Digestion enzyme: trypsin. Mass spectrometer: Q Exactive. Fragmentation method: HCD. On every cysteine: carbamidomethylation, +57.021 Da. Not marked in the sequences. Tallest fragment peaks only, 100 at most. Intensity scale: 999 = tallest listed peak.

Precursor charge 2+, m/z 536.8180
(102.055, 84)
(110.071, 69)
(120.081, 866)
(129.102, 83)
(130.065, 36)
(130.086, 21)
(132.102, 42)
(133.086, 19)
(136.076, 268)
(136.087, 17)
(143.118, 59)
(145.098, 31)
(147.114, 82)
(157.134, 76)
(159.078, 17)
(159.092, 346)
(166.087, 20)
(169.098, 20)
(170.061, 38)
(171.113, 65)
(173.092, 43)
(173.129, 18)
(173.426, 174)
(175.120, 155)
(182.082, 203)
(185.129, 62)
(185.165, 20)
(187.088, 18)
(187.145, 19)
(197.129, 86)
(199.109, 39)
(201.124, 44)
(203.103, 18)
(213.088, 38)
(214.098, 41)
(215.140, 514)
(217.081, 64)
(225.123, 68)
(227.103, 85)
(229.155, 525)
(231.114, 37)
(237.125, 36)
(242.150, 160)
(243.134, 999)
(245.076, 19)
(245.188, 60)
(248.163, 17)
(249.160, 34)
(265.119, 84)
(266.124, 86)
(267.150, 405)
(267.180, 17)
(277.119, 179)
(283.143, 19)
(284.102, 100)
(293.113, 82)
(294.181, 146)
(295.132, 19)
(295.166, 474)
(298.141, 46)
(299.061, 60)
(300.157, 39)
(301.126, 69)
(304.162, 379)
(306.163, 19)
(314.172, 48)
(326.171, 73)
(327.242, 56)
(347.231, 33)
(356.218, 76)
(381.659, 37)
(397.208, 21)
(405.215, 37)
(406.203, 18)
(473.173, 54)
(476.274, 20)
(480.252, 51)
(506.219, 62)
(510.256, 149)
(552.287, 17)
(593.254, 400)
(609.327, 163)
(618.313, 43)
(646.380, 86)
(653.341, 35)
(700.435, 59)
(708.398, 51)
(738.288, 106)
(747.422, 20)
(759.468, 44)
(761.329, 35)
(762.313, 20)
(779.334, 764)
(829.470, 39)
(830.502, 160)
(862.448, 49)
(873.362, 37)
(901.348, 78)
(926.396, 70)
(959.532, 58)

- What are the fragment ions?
  Imm-E (102.06) | y_1-H2O (129.10) | y_1-NH3 (130.09) | y_1 (147.11) | a_2 (215.14) | b_2-H2O (225.12) | b_2 (243.13) | y_2 (248.16) | b_3 (314.17) | y_3 (347.23) | y_4 (476.27) | y_6 (646.38) | b_7-H2O (708.40) | y_7 (759.47) | y_8 (830.50)

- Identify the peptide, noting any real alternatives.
  IEALGLEVTK [99%]

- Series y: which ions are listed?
  y1, y2, y3, y4, y6, y7 and y8.

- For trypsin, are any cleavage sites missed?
  None were missed.

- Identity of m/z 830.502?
  The annotation at m/z 830.502 is y_8, which stands for the last 8 residues (ALGLEVTK), charge 1+.

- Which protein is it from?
  Ecotropic viral integration site protein (At2g44360, A0A178VTQ0), residues 36 to 45; it is shared, with other genes numbering 1.